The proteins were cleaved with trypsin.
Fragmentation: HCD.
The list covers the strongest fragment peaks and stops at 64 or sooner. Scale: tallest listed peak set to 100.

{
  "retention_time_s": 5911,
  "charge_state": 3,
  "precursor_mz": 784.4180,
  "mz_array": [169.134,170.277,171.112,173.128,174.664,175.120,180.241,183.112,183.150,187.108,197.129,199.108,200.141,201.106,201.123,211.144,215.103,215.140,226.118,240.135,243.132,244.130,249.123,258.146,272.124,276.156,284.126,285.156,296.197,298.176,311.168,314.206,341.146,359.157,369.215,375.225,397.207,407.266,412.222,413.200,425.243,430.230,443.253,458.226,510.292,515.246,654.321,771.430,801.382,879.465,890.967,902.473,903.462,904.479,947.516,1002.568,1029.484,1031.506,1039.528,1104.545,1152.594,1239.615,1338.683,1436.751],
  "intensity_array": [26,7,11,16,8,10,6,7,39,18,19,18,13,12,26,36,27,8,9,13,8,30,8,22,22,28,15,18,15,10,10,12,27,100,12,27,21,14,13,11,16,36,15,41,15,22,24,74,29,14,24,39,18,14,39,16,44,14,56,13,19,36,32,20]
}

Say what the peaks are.
359.16 b4 | 771.43 b8 | 1039.53 y9 | 458.23 b5 | 902.47 y8 | 947.52 y16 2+ | 430.23 a5 | 1338.68 y11 | 244.13 b3 | 276.16 y2 | 341.15 b4-H2O | 375.23 y3 | 890.97 y15 2+ | 258.15 y2-H2O | 272.12 internal GVD | 397.21 internal PDAI | 284.13 internal PDA | 443.25 internal SLLE | 296.20 internal ISL-H2O | 314.21 internal ISL | 226.12 b3-H2O

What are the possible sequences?
* SGVDVISLLEWLHMPDAIVEK, 99%